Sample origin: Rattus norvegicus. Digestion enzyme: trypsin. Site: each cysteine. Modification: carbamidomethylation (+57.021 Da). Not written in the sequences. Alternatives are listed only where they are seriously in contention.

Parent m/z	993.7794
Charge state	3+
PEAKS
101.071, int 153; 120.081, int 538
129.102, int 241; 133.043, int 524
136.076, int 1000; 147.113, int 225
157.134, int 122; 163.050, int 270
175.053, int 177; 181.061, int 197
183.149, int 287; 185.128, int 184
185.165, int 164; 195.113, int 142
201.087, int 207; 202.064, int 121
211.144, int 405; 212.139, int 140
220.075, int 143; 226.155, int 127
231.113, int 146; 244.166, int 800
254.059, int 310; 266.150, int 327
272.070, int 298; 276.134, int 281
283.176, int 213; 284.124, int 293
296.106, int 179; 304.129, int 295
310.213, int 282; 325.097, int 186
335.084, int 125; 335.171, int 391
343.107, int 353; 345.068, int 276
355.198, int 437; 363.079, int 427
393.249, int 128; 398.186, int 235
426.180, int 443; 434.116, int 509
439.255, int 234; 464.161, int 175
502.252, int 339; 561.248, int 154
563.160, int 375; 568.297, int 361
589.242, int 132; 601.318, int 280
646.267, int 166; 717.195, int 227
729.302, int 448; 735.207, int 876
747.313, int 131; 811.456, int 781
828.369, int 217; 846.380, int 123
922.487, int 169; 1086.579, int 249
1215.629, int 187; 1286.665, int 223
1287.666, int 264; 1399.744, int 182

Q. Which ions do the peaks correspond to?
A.
101.071  Q immonium
120.081  F immonium
129.102  y1-H2O
133.043  C(cam) immonium
136.076  Y immonium
147.113  y1
157.134  int(LA-CO)
175.053  a1
183.149  int(PL-CO)
185.128  int(LA)
195.113  int(PP)
201.087  int(AE)
211.144  int(PL)
226.155  y2-H2O
244.166  y2
266.150  int(PPA)
276.134  int(FQ)
310.213  int(PLV)
335.084  a2
345.068  b2-H2O
355.198  y3-H2O
363.079  b2
426.180  int(PPAC)
434.116  b3
439.255  int(PLVE)
502.252  y4
563.160  b4
568.297  int(PLVEE)
589.242  int(PPACY)
601.318  y5
646.267  int(PPACYG)
717.195  b6-H2O
735.207  b6
811.456  y7
922.487  y8-NH3
1086.579  y9
1215.629  y10
1286.665  y11
1287.666  y11 iso1
1399.744  y12

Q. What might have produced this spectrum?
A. (ac)-CCAEGDPPACYGTVLAEFQPLVEEPK
Confidence: 0.90